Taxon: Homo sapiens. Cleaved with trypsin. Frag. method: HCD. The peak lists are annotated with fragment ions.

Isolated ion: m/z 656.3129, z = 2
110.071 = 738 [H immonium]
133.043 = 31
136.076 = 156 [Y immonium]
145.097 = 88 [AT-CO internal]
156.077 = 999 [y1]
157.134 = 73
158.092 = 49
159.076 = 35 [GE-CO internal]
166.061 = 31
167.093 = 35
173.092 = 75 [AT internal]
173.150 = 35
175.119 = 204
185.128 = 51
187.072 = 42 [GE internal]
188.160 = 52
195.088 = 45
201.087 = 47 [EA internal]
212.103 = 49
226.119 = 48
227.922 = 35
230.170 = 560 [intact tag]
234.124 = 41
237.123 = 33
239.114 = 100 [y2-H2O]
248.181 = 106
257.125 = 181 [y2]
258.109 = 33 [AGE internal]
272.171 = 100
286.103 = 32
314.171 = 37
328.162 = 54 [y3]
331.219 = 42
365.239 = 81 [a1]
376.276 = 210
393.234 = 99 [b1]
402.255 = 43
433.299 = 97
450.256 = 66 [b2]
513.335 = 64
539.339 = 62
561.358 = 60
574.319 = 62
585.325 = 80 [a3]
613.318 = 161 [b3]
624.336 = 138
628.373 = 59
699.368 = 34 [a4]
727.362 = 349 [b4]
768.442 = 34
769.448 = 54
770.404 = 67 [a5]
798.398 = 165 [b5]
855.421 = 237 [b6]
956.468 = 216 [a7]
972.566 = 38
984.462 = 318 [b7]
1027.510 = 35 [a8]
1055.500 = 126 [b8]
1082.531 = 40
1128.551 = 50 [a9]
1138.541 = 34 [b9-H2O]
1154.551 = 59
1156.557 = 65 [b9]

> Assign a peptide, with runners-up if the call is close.
(+229.16)-YGYNAGEATH
Confidence: secure, 99%

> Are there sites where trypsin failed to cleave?
None present.